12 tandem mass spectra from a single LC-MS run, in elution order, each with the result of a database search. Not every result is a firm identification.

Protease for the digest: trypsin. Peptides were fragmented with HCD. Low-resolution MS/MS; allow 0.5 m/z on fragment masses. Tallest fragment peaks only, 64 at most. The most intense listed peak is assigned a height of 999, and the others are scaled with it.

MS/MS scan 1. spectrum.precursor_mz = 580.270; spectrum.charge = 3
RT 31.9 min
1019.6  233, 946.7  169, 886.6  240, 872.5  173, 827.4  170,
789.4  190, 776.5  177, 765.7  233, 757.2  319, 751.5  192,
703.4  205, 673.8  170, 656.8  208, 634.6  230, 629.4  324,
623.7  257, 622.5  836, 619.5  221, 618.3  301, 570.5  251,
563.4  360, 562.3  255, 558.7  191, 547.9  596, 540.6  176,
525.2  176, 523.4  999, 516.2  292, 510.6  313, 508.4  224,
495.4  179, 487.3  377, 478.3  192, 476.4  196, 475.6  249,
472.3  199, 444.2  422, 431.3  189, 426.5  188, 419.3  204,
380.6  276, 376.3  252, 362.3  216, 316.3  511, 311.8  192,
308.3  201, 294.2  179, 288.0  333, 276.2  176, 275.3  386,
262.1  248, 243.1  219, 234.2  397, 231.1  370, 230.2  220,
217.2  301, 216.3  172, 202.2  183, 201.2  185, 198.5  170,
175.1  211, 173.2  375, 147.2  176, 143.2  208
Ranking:
* KTVDM[Oxidation]ES[Phospho]TEVFTKK (0.95)
Measured neutral mass: 1737.788 Da
Peak labels:
- 147.2: y_1
- 230.2: b_2
- 275.3: y_2
- 311.8: y_5^2
- 376.3: y_3
- 444.2: b_7^2 or b_4
- 510.6: y_8^2 or b_9-H3PO4^2
- 523.4: y_4
- 547.9: p-H3PO4^3
- 622.5: y_5
- 623.7: y_5 M+1
- 703.4: b_6-NH3
- 751.5: y_6
- 789.4: b_7-H3PO4
- 1019.6: y_8

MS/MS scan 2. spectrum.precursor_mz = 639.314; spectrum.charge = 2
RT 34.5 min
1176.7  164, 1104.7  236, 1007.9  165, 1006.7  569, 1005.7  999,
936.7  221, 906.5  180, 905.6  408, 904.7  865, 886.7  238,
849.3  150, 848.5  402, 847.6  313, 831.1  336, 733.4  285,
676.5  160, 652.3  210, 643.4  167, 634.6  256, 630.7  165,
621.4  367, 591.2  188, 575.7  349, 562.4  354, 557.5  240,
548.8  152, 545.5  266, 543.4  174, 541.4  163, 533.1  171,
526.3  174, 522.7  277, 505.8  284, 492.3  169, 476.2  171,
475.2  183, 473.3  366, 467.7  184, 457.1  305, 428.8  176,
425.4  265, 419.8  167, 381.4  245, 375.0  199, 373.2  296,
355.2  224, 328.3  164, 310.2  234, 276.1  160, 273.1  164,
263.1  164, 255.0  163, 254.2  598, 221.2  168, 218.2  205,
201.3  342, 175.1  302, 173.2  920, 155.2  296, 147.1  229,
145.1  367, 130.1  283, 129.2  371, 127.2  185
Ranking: no confident match
Measured neutral mass: 1276.613 Da

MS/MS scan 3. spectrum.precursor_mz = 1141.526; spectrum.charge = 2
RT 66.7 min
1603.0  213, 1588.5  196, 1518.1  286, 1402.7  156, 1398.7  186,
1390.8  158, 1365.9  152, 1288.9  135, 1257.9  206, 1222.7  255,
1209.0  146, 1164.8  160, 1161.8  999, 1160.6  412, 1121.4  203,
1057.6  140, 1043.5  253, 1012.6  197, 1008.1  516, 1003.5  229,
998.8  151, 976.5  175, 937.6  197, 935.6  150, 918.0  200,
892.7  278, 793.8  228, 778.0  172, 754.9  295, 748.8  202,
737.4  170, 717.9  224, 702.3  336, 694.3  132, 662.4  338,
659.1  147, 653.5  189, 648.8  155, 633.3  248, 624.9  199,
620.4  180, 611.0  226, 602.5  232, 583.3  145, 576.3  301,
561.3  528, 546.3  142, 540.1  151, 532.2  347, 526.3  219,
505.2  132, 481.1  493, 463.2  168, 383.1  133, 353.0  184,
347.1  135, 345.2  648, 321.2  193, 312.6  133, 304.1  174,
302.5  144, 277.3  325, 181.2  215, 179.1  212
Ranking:
* VIEGFM[Oxidation]AQGGDPQSADTALSDR as its M+1 isotope (0.75)
* anything else (0.25)
Measured neutral mass: 2281.037 Da (M+1 peak)
Peak labels:
- 546.3: b_5
- 561.3: y_5
- 662.4: y_6
- 935.6: y_9
- 1121.4: b_11
- 1160.6: y_11

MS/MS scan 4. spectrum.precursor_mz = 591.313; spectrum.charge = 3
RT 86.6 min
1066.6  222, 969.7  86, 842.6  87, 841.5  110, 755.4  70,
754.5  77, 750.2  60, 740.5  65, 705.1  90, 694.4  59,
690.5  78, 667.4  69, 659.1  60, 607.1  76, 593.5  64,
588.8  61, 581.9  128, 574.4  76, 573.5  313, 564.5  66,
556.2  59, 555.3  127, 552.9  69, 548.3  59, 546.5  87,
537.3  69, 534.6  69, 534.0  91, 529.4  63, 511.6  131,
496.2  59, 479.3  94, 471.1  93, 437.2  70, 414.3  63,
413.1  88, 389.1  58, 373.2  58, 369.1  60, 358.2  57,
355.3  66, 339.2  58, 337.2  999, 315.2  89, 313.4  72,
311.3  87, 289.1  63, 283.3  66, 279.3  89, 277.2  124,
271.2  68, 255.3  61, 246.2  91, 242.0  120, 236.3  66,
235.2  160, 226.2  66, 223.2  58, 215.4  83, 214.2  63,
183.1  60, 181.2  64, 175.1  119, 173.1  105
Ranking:
* LPFPHIPGASSYDTLR as its M+1 isotope (0.99)
Measured neutral mass: 1770.917 Da (M+1 peak)
Peak labels:
- 175.1: y_1
- 271.2: y_2-NH3
- 358.2: b_3
- 534.0: y_10^2
- 552.9: b_11^2
- 659.1: y_12^2
- 667.4: y_5
- 754.5: y_6
- 841.5: y_7
- 969.7: y_9
- 1066.6: y_10

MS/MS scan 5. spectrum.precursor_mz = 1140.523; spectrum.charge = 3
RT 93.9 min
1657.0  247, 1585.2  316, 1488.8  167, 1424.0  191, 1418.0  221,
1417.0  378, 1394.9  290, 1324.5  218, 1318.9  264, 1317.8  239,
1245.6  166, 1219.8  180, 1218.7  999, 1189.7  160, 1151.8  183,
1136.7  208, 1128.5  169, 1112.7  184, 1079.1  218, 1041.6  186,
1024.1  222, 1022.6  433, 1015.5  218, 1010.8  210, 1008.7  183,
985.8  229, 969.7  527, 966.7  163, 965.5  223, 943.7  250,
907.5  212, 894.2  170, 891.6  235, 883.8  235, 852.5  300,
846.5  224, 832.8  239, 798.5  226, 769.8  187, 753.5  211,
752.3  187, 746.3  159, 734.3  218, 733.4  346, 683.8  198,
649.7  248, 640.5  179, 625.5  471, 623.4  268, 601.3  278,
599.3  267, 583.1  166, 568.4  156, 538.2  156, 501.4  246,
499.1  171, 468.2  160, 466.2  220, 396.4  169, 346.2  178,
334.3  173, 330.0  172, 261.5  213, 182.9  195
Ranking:
* LSELNNDAQYNLNDTSMYNPVGAAAYGVNGDK as its M+1 isotope (0.85)
* anything else (0.15)
Measured neutral mass: 3418.547 Da (M+1 peak)
Peak labels:
- 752.3: y_7
- 965.5: y_10
- 1022.6: y_11
- 1079.1: y_21^2
- 1218.7: y_13
- 1219.8: y_13 M+1
- 1245.6: b_11-NH3
- 1488.8: y_28^2

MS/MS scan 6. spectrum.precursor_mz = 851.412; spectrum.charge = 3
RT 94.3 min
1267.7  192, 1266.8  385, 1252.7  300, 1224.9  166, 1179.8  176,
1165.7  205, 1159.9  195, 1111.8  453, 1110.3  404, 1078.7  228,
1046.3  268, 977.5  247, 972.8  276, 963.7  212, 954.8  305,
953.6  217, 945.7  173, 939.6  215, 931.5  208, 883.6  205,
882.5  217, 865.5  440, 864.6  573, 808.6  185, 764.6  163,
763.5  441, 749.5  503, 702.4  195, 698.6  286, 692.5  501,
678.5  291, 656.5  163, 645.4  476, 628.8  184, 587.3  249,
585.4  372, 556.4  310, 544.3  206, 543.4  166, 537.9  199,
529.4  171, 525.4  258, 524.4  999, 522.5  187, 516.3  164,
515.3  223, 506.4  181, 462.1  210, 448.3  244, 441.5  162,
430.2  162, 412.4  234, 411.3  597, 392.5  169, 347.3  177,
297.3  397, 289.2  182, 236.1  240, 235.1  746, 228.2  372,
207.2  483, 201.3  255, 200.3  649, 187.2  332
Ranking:
* YAVGAFNTNNM[Oxidation]EITQAIIHTAEK (0.90)
Measured neutral mass: 2551.214 Da
Peak labels:
- 207.2: a_2
- 235.1: b_2
- 347.3: y_3
- 448.3: y_4
- 462.1: b_5
- 556.4: y_10^2
- 585.4: y_5
- 698.6: y_6
- 882.5: y_8
- 963.7: y_17-H2O^2
- 972.8: y_17^2
- 1046.3: y_18^2
- 1110.3: y_20^2
- 1111.8: y_10
- 1159.9: y_21^2
- 1224.9: y_11

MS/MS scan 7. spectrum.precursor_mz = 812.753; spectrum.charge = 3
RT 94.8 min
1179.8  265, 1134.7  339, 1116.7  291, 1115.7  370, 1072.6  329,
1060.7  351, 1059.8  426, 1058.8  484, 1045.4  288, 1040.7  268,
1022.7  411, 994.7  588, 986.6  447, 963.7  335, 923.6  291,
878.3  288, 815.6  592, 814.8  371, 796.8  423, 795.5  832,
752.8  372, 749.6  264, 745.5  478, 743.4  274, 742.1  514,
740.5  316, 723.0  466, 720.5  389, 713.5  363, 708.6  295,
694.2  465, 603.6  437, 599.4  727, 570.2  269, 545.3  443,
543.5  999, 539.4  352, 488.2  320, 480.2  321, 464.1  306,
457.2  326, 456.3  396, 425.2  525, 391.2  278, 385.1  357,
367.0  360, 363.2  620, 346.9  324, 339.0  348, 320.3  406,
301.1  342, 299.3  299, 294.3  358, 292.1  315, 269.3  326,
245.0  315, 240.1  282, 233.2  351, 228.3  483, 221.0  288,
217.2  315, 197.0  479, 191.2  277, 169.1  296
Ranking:
* YGVAPFGSGANLSVGPM[Oxidation]TNPTLLR as its M+1 isotope (0.90)
Measured neutral mass: 2435.237 Da (M+1 peak)
Peak labels:
- 221.0: b_2
- 292.1: a_3
- 320.3: b_3
- 391.2: b_4
- 488.2: b_5
- 599.4: y_5
- 713.5: y_6
- 814.8: y_7
- 1040.7: y_9-H2O
- 1058.8: y_9 or y_21^2
- 1115.7: y_10
- 1116.7: y_10 M+1
- 1134.7: b_12

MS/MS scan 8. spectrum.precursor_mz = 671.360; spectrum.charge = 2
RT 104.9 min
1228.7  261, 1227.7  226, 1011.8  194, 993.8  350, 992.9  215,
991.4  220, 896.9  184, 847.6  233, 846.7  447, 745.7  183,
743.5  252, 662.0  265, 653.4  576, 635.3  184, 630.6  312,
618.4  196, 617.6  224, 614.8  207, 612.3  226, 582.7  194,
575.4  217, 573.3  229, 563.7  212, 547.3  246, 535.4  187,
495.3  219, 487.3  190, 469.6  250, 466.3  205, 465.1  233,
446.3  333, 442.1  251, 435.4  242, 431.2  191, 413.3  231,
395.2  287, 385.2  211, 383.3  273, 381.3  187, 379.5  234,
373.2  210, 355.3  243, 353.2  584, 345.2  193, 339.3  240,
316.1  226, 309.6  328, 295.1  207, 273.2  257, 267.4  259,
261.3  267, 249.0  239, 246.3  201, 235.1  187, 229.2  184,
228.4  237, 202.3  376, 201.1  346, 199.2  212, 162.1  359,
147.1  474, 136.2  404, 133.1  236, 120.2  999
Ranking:
* ISFFTDIAEAVK as its M+1 isotope (0.99)
Measured neutral mass: 1340.705 Da (M+1 peak)
Peak labels:
- 120.2: F immonium
- 147.1: y_1
- 201.1: b_2
- 246.3: y_2
- 316.1: y_6^2
- 446.3: y_4
- 495.3: b_4
- 630.6: y_6
- 662.0: p-H2O^2
- 745.7: y_7
- 846.7: y_8
- 847.6: y_8 M+1
- 993.8: y_9
- 1227.7: y_11

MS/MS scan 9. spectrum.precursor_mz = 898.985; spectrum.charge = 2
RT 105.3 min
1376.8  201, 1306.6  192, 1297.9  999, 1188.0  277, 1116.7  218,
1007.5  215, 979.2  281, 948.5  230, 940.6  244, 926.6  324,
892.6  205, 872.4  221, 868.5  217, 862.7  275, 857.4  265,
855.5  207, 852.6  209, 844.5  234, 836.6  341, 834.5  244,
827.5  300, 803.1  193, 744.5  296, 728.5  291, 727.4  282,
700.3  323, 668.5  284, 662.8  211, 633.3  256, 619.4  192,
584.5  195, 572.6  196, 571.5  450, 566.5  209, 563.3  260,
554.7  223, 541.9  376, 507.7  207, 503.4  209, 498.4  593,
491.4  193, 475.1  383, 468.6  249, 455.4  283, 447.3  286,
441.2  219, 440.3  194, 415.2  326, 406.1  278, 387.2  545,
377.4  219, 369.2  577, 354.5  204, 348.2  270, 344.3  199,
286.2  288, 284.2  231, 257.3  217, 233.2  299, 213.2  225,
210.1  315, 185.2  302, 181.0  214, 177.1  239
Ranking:
* N[Deamidated]GLTIDEIIQNPVIEK (0.55)
* anything else (0.45)
Measured neutral mass: 1795.955 Da
Peak labels:
- 286.2: b_3
- 369.2: b_4-H2O
- 387.2: b_4
- 727.4: b_7-NH3
- 744.5: b_7
- 827.5: y_7
- 857.4: b_8
- 940.6: y_8
- 1297.9: y_11

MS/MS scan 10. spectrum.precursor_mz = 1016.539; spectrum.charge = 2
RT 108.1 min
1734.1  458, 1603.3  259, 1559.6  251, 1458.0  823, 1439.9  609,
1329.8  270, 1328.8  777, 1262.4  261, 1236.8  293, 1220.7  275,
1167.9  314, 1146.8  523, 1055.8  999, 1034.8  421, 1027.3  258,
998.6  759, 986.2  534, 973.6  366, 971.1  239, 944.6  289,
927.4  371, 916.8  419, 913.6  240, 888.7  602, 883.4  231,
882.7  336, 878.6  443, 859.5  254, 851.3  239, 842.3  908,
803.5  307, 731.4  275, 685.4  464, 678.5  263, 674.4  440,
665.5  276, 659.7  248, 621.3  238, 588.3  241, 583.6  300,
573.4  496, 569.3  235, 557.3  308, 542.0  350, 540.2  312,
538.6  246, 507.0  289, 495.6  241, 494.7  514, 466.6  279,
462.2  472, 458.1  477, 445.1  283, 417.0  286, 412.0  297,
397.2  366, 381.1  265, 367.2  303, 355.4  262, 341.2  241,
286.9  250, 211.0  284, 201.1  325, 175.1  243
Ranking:
* IGQIYEGTN[Deamidated]GIQALDLLGR (0.95)
Measured neutral mass: 2031.063 Da
Peak labels:
- 175.1: y_1
- 458.1: y_4
- 557.3: b_5-H2O
- 573.4: y_5
- 998.6: y_9
- 1034.8: b_10
- 1055.8: y_10
- 1328.8: y_13
- 1458.0: y_14
- 1734.1: y_16

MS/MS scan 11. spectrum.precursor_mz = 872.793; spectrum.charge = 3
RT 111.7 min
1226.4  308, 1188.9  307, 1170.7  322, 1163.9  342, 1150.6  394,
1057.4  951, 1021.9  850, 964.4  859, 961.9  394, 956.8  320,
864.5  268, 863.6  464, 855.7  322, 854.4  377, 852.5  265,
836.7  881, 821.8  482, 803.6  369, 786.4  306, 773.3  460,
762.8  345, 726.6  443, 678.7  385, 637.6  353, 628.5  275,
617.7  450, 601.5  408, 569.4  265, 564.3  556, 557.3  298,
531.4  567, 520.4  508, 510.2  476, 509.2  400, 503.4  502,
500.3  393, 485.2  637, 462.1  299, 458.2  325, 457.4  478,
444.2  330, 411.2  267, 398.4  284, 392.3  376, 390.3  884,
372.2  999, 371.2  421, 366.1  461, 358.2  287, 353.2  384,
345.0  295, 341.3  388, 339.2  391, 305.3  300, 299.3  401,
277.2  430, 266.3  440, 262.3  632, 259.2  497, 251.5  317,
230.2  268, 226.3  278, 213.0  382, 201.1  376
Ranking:
* EM[Oxidation]LIADGIDPNELLNSLAAVKSGTK as its M+1 isotope (0.95)
Measured neutral mass: 2615.357 Da (M+1 peak)
Peak labels:
- 230.2: y_2-H2O
- 277.2: b_2
- 305.3: y_3
- 390.3: b_3
- 392.3: y_4
- 503.4: b_4
- 520.4: y_5
- 557.3: b_5-NH3
- 773.3: y_15^2
- 821.8: y_16^2
- 961.9: y_10
- 964.4: y_19^2
- 1021.9: y_20^2
- 1057.4: y_21^2
- 1188.9: y_12

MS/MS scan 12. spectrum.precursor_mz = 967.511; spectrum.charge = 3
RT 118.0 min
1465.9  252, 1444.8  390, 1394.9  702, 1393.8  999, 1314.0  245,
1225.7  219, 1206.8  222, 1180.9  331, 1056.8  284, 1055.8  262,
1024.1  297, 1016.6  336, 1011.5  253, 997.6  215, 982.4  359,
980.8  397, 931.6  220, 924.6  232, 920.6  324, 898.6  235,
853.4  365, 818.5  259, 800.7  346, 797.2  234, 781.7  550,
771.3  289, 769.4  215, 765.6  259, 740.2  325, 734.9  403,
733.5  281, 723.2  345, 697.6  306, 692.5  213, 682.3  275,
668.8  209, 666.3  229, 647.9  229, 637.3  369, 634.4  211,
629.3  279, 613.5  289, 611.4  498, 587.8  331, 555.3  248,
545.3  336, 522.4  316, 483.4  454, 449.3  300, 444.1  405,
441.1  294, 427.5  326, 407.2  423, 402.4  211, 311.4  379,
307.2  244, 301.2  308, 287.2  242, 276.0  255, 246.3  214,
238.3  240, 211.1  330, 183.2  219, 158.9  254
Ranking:
* AVQALQAIQGLIGTAAPAAVTTYGEEEAR as its M+1 isotope (0.75)
* anything else (0.25)
Measured neutral mass: 2899.511 Da (M+1 peak)
Peak labels:
- 246.3: y_2
- 427.5: y_7^2
- 483.4: b_5
- 611.4: b_6
- 613.5: y_11^2
- 682.3: b_7
- 697.6: y_13^2
- 853.4: y_7
- 980.8: b_10
- 1024.1: b_22^2
- 1206.8: b_12
- 1225.7: y_11
- 1393.8: y_13
- 1394.9: y_13 M+1